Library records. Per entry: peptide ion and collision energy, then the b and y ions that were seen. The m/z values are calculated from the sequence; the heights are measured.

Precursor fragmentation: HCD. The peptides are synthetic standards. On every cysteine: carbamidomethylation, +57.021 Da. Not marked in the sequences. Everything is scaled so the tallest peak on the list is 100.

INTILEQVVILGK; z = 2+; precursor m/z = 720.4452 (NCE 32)
998.624   100 "y9"
329.182   82 "b3"
228.134   67 "b2"
885.540   57 "y8"
317.218   44 "y3"
204.134   41 "y2"
430.302   38 "y4"
1212.756   27 "y11"
529.371   25 "y5"
756.498   24 "y7"
1111.708   24 "y10"
442.266   18 "b4"
628.439   16 "y6"
147.113   7 "y1"
684.393   6 "b6"
1326.799   6 "y12"
555.350   5 "b5"
443.274   3 "y8(2+)"
911.520   3 "b8"
1010.588   3 "b9"
556.358   2 "y10(2+)"
812.451   2 "b7"
499.816   1 "y9(2+)"

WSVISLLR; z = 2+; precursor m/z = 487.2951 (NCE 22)
700.472   100 "y6"
601.403   93 "y5"
488.319   77 "y4"
787.504   61 "y7"
274.119   47 "b2"
373.187   18 "b3"
288.203   14 "y2"
401.287   12 "y3"
175.119   9 "y1"
486.271   9 "b4"
301.205   4 "y5(2+)"
350.739   3 "y6(2+)"

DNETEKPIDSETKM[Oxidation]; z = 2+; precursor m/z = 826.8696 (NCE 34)
936.434   100 "y8"
230.077   90 "b2"
294.148   80 "y2"
359.120   74 "b3"
395.196   66 "y3"
166.053   40 "y1"
460.167   40 "b4"
611.271   39 "y5"
589.210   27 "b5"
1042.469   21 "b9"
1064.529   21 "y9"
726.297   19 "y6"
524.238   17 "y4"
769.356   15 "y13(2+)"
1258.543   15 "b11"
647.813   14 "y11(2+)"
927.442   14 "b8"
712.335   10 "y12(2+)"
532.768   9 "y9(2+)"
1193.572   9 "y10"
717.305   7 "b6"
814.358   6 "b7"
1359.591   5 "b12"
839.382   4 "y7"
1294.620   4 "y11"
468.721   3 "y8(2+)"
744.347   3 "b13(2+)"
597.290   2 "y10(2+)"
521.738   1 "b9(2+)"

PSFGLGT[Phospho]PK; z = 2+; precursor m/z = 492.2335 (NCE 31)
886.407   100 "y8"
244.166   92 "y2"
799.375   70 "y7"
185.092   63 "b2"
652.307   49 "y6"
147.113   45 "y1"
482.201   15 "y4"
595.285   14 "y5"
389.182   9 "b4"
502.266   6 "b5"
332.160   5 "b3"

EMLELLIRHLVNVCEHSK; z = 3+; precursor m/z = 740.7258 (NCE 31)
261.090   100 "b2"
980.543   76 "y16(2+)"
924.001   69 "y15(2+)"
802.938   65 "y13(2+)"
859.480   64 "y14(2+)"
873.388   62 "y7"
925.487   56 "b15(2+)"
746.396   45 "y12(2+)"
972.457   45 "y8"
860.966   40 "b14(2+)"
729.385   38 "b6"
234.145   31 "y2"
371.204   29 "y3"
660.277   27 "y5"
689.854   27 "y11(2+)"
374.174   24 "b3"
568.318   24 "b9(2+)"
503.217   22 "b4"
624.860   18 "b10(2+)"
759.345   16 "y6"
147.113   15 "y1"
674.394   15 "b11(2+)"
998.570   13 "b8"
500.246   11 "y4"
731.416   11 "b12(2+)"
1085.541   11 "y9"
1135.629   9 "b9"
543.274   4 "y9(2+)"
611.803   4 "y10(2+)"
1222.600   4 "y10"

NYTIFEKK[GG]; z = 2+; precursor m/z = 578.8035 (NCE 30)
879.493   100 "y6"
665.362   91 "y4"
278.114   54 "b2"
778.446   50 "y5"
518.293   26 "y3"
389.251   24 "y2"
379.161   20 "b3"
261.156   11 "y1"

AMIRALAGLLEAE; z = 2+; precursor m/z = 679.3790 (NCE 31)
897.534   100 "b9"
219.098   52 "y2"
1010.618   45 "b10"
1139.661   42 "b11"
148.060   37 "y1"
784.450   26 "b8"
449.271   20 "b9(2+)"
727.428   19 "b7"
656.391   12 "b6"
505.813   10 "b10(2+)"
348.140   8 "y3"
392.729   6 "b8(2+)"
461.224   6 "y4"
1210.698   5 "b12"
472.270   4 "b4"
570.334   3 "b11(2+)"
203.085   2 "b2"
543.307   2 "b5"
1042.589   1 "y10"
1155.673   1 "y11"

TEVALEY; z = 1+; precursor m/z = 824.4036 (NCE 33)
231.098   100 "b2"
330.166   93 "b3"
401.203   55 "b4"
514.287   8 "b5"
311.124   6 "y2"
182.081   4 "y1"
424.208   3 "y3"
643.330   2 "b6"